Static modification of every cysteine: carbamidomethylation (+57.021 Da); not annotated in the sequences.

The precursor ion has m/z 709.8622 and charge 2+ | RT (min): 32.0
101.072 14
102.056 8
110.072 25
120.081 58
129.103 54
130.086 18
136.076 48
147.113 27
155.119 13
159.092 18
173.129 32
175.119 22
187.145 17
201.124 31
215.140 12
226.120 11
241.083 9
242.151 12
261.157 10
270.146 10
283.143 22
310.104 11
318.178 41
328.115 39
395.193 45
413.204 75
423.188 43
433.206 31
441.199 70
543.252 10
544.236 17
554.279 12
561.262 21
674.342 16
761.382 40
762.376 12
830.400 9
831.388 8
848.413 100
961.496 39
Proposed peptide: QESLLSSLQDGNK
Estimated confidence: confident
Also possible: n/a
Modifications: none; Molecular formula: C58H99N17O24; Calculated mass: 1417.7049 Da; Error: +3.5 ppm; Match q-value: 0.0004; Protein: Lipoprotein (NITMOv2_3711, A0A0K2GGL1); Residues: 55-67; Neutral mass: 1417.710 Da; Residues the ladder does not order: Q1-L4
Annotated peaks:
101.072 14 a1
102.056 8 imm(E)
110.072 25 n/a
120.081 58 n/a
129.103 54 y1-18
130.086 18 y1-17
136.076 48 n/a
147.113 27 y1
155.119 13 n/a
159.092 18 n/a
173.129 32 SL-28 internal
175.119 22 n/a
187.145 17 n/a
201.124 31 SL internal
215.140 12 n/a
226.120 11 n/a
241.083 9 b2-17
242.151 12 LQ internal
261.157 10 y2
270.146 10 n/a
283.143 22 n/a
310.104 11 n/a
318.178 41 y3
328.115 39 b3-17
395.193 45 n/a
413.204 75 n/a
423.188 43 n/a
433.206 31 y4
441.199 70 b4-17
543.252 10 y5-18
544.236 17 y5-17
554.279 12 b5-17
561.262 21 y5
674.342 16 y6
761.382 40 y7
762.376 12 n/a
830.400 9 y8-18
831.388 8 y8-17
848.413 100 y8
961.496 39 y9

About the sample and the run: Taxon: Nitrospira moscoviensis. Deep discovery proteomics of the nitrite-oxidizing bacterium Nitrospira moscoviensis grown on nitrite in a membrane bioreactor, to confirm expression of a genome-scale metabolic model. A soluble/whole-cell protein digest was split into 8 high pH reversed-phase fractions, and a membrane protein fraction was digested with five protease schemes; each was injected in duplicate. Recorded for this sample: strain: M-1; genome: NZ_CP011801.1; material: cells; medium: NOB mineral salts medium with nitrite; setting: membrane bioreactor, steady state; extract: membrane protein fraction (DDM solubilised). Cleaved with trypsin. The experiment used Q Exactive as its mass spectrometer.